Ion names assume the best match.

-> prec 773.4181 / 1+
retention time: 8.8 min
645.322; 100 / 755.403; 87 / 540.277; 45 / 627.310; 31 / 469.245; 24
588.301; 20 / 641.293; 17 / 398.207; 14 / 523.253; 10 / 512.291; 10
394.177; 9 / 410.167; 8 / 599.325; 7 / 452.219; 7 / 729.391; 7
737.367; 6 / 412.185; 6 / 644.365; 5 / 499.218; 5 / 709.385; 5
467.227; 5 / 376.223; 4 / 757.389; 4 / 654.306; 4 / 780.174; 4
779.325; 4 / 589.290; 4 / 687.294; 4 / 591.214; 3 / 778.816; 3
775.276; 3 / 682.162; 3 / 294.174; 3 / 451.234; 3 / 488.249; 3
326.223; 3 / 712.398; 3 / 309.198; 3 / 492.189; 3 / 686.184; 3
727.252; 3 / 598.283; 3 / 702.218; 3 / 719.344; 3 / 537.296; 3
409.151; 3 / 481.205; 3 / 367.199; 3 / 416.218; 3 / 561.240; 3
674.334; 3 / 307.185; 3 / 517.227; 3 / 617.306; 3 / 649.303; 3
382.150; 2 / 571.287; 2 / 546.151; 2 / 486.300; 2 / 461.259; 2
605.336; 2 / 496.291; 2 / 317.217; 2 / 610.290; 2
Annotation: 376.223 (y_4), 398.207 (b_4), 451.234 (b_5-H2O), 452.219 (b_5-NH3), 469.245 (b_5), 512.291 (a_6), 523.253 (b_6-NH3), 540.277 (b_6), 571.287 (y_6-NH3), 588.301 (y_6), 599.325 (a_7), 610.290 (b_7-NH3), 627.310 (b_7), 645.322 (y_7), 755.403 (precursor-H2O)
Putative peptide: KGPDAASK 99%
Elemental formula: C32H56N10O12
Monoisotopic mass: 772.4079 Da
Precursor mass error: +3.8 ppm
Bonds covered: 6 of 7
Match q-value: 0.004
Protein: 26S proteasome regulatory subunit 4 (PSMC1, P62191)
Protein's organism: Homo sapiens
Observed mass: 772.411 Da
Residues whose order the peaks leave open: P3-D4

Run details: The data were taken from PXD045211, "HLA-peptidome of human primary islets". The sample analysed here came from Homo sapiens. The sample: material: pancreatic islets; clinical group: non-diabetic donor; treatment: none (untreated); extract: HLA class I-bound peptides (W6/32 immunoprecipitation). Digestion protocol: none (no protease). Acquisition was done on timsTOF SCP.